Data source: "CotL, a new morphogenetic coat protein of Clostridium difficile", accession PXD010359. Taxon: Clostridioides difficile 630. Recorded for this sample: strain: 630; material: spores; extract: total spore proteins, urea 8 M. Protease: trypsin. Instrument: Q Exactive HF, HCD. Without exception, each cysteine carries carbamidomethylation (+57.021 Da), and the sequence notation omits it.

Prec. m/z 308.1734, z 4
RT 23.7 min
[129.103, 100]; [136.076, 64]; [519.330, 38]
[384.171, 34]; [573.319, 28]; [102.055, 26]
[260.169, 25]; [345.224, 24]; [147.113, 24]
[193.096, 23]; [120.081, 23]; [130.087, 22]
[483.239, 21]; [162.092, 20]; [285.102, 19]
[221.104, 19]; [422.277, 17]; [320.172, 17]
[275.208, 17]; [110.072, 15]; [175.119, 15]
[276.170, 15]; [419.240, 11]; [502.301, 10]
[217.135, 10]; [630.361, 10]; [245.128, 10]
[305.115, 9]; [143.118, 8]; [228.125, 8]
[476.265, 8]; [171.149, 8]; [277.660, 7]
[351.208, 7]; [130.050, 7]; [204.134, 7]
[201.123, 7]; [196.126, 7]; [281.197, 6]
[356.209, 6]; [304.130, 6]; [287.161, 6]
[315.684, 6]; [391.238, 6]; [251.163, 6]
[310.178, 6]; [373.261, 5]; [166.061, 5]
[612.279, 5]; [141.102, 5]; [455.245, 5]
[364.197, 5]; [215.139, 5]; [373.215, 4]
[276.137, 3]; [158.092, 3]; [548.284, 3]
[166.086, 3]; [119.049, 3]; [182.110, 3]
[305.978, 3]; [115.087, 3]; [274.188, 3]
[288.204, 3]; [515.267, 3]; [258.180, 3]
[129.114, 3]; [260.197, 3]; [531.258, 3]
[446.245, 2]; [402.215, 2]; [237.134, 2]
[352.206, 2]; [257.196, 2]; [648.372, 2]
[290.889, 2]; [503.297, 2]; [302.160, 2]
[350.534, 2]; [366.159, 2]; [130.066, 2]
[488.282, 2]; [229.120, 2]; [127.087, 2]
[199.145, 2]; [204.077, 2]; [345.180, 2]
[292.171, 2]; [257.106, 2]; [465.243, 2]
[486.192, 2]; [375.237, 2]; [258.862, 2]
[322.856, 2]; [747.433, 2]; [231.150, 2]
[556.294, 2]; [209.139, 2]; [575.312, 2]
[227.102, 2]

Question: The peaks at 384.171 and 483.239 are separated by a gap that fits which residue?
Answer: The spacing comes out at 99.068. That corresponds to valine (V), residue mass 99.068.

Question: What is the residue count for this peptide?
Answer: 10 residues in total.

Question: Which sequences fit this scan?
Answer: VM(ox)HVVEPFKK
How sure: 99%
Other possibilities: none found

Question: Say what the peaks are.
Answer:
129.103: y1-H2O+
519.330: y4+
384.171: b3+
102.055: Imm-E
260.169: y4++
147.113: y1+
120.081: Imm-F
130.087: y1-NH3+
483.239: b4+
422.277: y3+
320.172: b3-CH4SO+
275.208: y2+
110.072: Imm-H
419.240: b4-CH4SO+
502.301: y4-NH3+
630.361: y5-H2O+
315.684: y5-H2O++
455.245: a4+
258.180: y2-NH3+
257.196: y2-H2O+
648.372: y5+
366.159: b3-H2O+
465.243: internal HVVE

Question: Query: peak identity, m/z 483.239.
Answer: Ion: b4+. m/z: 483.239. Corresponds to the first 4 residues (VMHV), charge 1+.

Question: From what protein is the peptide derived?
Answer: 3-deoxy-D-arabino-heptulosonate 7-phosphate synthase (aroF1, Q187E1), residues 62 to 71.

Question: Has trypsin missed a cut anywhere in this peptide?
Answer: Missed cleavage count: 1; located after K9.

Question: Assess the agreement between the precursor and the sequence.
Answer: Using the theoretical m/z of 308.1732, one obtains an error of +0.6 ppm.